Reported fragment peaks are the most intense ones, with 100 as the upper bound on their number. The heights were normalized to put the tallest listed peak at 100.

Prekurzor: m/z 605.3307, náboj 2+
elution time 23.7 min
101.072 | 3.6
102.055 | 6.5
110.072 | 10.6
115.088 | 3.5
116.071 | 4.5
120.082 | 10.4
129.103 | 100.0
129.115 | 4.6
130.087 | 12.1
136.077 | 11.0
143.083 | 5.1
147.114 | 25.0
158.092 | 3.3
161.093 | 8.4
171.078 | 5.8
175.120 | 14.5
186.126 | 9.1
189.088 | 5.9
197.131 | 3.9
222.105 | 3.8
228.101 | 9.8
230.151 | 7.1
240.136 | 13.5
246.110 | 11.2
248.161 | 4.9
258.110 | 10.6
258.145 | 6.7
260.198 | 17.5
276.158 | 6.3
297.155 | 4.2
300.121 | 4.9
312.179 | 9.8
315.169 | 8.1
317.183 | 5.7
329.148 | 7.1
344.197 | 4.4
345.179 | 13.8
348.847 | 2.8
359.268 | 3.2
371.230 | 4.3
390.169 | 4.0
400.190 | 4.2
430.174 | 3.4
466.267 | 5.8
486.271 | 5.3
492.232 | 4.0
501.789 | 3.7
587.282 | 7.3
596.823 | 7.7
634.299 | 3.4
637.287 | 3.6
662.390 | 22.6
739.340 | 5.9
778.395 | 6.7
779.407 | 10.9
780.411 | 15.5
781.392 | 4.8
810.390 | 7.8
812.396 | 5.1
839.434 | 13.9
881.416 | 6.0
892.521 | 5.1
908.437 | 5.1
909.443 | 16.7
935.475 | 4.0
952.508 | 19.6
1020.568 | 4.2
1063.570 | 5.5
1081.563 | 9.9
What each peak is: y1+ (147.114); y2+ (260.198); y8+ (839.434); y9+ (952.508); y10+ (1081.563); b2+ (258.145); b3+ (371.230); b7++ (345.179); y1-H2O+ (129.103); y1-NH3+ (130.087); y9-NH3+ (935.475); b2-H2O+ (240.136); a2+ (230.151); prec-NH3++ (596.823); imm E (102.055); imm F (120.082)
Candidate sequences:
#1 KELGSSSFNLK (confidence 0.99)
Molecular formula: C53H88N14O18
Share of listed intensity explained: 43%
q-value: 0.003
Protein: Mitochondrial aspartate-glutamate transporter AGC1 (AGC1, Q12482)
Organism: Saccharomyces cerevisiae
Order taken from the database: G4-S7, F8-N9

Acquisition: The sample originates from Saccharomyces cerevisiae. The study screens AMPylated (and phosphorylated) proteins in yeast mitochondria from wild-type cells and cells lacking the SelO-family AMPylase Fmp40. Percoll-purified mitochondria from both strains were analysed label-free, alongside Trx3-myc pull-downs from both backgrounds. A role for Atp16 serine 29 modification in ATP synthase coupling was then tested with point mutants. Conditions of this sample: material: mitochondria; genotype: fmp40 deletion; method: Orbitrap Exploris 480, DDA positive mode. Digestion: trypsin. Fragmentation used: HCD.